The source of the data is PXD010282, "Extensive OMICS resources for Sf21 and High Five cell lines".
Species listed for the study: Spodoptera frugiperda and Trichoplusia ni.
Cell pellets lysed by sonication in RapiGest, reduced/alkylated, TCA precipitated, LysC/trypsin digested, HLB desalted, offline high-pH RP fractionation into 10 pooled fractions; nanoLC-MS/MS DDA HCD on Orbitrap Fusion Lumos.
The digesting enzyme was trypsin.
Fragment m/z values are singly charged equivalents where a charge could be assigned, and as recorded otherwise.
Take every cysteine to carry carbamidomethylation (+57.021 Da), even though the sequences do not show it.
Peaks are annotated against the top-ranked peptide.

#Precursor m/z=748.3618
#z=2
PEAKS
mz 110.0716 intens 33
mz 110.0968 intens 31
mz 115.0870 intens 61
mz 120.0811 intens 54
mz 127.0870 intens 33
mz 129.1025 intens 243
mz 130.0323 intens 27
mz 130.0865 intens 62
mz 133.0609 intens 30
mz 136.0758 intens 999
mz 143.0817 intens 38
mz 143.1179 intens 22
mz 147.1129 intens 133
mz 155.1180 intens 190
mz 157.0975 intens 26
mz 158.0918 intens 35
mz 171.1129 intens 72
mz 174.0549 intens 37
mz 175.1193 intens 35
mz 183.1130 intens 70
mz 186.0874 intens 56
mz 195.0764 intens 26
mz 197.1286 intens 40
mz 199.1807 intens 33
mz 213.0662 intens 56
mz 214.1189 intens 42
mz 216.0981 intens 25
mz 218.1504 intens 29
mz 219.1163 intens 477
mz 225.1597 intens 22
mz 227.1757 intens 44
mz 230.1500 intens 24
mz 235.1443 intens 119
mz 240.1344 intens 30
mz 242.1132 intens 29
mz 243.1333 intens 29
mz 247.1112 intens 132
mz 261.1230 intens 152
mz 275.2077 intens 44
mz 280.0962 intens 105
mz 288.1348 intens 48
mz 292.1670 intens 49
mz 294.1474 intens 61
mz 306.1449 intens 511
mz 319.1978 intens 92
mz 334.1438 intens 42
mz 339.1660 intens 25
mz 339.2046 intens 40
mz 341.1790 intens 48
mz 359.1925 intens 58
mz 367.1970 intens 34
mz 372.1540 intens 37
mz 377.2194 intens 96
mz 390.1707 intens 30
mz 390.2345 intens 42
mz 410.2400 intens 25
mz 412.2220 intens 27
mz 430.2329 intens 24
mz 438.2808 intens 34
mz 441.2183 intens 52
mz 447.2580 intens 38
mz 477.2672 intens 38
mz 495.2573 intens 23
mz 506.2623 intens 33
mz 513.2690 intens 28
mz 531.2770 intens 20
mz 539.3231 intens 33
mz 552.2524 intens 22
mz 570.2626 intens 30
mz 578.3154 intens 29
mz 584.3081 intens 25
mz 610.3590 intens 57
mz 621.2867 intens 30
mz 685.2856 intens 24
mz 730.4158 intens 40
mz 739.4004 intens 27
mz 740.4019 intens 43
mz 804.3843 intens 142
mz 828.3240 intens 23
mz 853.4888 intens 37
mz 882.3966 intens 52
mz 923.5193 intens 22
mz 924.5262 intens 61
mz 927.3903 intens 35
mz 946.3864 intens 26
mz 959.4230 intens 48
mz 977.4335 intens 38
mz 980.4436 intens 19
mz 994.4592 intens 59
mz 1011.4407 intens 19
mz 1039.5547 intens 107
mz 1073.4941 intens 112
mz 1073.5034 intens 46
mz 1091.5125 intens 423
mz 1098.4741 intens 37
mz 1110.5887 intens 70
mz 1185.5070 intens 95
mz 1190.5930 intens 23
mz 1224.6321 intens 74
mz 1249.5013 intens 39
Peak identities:
- 147.1129: y1
- 447.2580: y4
- 804.3843: y8
- 994.4592: y9
- 1091.5125: y10
- 143.0817: b2
- 306.1449: b3
- 129.1025: y1-18
- 130.0865: y1-17
- 430.2329: y4-17
- 977.4335: y9-17
- 1073.5034: y10-18
- 288.1348: b3-18
- 115.0870: a2
- 136.0758: Imm-Y
Putative IDs:
1. AAYVPW(+3.99)GGNENSVK (fairly confident, 90%)
Chemical formula: C66H98N18O22
Calculated monoisotopic mass: 1494.7103 Da
Intensity explained: 39%
Cleavages seen: 7 of 13
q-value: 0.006
From protein: Leukocyte receptor cluster member 8 homolog (LOC118269540, A0A2H1W923)
Protein positions: 156-169
Protein's organism: Spodoptera frugiperda
Measured neutral mass: 1494.709 Da
Residues whose order the peaks leave open: G7-E10, N11-V13